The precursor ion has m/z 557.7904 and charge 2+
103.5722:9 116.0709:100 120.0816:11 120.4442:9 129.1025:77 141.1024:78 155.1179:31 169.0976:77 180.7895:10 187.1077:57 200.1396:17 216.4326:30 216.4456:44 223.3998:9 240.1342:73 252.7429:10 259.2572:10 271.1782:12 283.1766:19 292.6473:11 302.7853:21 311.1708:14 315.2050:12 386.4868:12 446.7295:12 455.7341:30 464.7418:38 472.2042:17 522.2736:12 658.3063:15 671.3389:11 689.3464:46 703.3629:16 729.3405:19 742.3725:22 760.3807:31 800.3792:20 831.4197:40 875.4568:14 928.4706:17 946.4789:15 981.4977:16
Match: APAATTTDAKAP
Confidence: 0.99
Calculated monoisotopic mass: 1113.5666 Da; Error: -0.3 ppm; Matched intensity: 57%; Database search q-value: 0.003; Neutral mass: 1113.566 Da; Specificity: one end was not made by the enzyme; Residues whose order the peaks leave open: T6-D8
Fragment matches: 116.0709 [y1]; 141.1024 [a2]; 169.0976 [b2]; 187.1077 [y2]; 200.1396 [int(AK)]; 240.1342 [b3]; 271.1782 [int(AKA)]; 283.1766 [a4]; 311.1708 [b4]; 315.2050 [y3]; 455.7341 [b10-H2O^2+]; 464.7418 [b10^2+]; 522.2736 [y11^2+]; 703.3629 [y7]; 729.3405 [b8]; 800.3792 [b9]; 875.4568 [y9]; 928.4706 [b10]; 946.4789 [y10]; 981.4977 [b11-H2O]

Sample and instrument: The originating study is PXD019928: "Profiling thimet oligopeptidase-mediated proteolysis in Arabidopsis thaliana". The sample under study is from Arabidopsis thaliana. Label-free peptidomics compares the endogenous leaf peptidome of wild-type Arabidopsis (Col-0) with a top1top2 thimet oligopeptidase double knockout to find putative TOP substrates in vivo. Three biological replicates per genotype were grown for 6 weeks and leaves harvested. Experimental condition: strain: Col-0; material: leaf (rosette); time: 6 weeks; extract: TCA/acetone extract, SCX peptide enrichment. Digest: trypsin. Which instrument? Q Exactive HF-X.